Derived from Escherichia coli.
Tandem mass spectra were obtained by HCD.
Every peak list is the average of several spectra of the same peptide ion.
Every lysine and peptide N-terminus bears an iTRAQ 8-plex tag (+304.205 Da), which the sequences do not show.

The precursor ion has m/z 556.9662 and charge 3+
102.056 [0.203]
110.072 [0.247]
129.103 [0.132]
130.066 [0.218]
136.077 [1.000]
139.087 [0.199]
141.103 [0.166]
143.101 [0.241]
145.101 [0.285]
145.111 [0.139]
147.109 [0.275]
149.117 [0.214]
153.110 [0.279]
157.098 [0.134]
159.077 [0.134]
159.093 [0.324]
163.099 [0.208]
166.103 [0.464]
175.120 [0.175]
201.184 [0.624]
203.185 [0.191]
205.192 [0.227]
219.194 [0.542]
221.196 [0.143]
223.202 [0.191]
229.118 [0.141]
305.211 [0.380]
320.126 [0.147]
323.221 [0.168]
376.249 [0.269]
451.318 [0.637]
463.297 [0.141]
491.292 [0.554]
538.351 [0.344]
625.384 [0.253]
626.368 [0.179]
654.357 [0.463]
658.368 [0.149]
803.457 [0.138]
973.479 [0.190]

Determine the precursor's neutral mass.
Subtract 1.00728 from the m/z and multiply the result by 3: 1667.877 Da.

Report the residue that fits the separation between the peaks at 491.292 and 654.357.
It works out to 163.065, which fits tyrosine (Y) (residue mass 163.063).

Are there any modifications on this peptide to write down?
Negative.

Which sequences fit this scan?
WYFGDASSK, secure, 99%

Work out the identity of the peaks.
- Y immonium, 136.077
- W immonium, 159.093
- cleaved tag, 305.211
- int(FGD), 320.126
- y1, 451.318
- a1, 463.297
- b1, 491.292
- y2, 538.351
- y3, 625.384
- a2, 626.368
- b2, 654.357
- b5, 973.479

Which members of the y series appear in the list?
y1, y2 and y3.

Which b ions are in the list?
b1, b2 and b5.

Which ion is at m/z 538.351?
The peak at m/z 538.351 comes from y2, that is, the last 2 residues (SK), charge 1+.